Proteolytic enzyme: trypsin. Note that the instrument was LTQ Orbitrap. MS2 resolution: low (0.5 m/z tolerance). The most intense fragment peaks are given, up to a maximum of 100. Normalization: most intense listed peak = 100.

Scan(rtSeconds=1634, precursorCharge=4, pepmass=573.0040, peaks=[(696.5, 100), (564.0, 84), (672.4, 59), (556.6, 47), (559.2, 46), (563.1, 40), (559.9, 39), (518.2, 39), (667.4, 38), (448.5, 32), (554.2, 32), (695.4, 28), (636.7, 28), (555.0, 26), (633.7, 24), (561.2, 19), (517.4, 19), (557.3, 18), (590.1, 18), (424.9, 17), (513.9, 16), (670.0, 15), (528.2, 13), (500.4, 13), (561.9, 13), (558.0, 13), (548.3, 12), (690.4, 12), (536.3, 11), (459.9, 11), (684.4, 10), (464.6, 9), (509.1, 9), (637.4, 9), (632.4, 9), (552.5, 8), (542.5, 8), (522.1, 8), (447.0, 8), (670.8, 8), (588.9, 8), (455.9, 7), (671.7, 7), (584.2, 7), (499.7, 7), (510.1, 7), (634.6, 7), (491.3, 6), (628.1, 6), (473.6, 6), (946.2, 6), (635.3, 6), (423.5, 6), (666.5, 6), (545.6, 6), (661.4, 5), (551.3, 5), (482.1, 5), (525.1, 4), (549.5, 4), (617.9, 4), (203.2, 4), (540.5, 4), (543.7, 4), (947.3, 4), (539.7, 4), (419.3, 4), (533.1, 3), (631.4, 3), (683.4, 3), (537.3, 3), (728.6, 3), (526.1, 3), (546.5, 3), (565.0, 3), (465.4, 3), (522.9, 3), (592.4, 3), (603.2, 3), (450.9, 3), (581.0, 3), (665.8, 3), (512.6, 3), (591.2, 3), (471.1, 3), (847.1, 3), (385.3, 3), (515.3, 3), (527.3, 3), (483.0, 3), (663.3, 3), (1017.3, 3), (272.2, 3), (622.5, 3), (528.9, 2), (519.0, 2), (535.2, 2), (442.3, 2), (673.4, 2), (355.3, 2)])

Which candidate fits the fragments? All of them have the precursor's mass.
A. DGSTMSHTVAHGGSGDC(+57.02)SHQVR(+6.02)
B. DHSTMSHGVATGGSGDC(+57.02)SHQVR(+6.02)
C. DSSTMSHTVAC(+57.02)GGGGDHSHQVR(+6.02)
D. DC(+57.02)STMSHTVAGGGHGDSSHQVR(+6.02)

DSSTMSHTVAC(+57.02)GGGGDHSHQVR(+6.02), option C.

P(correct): 99%
Annotation: 696.5 y20^3+ | 672.4 y13^2+ | 556.6 y11^2+ | 667.4 y19^3+ | 636.7 y12^2+ | 633.7 y18^3+ | 561.2 y16^3+ | 590.1 y17^3+ | 528.2 y10^2+ or y4-NH3 | 632.4 y5 | 522.1 b5 | 946.2 b9 | 203.2 b2 | 947.3 b9 iso1 | 522.9 b5 iso1 | 1017.3 b10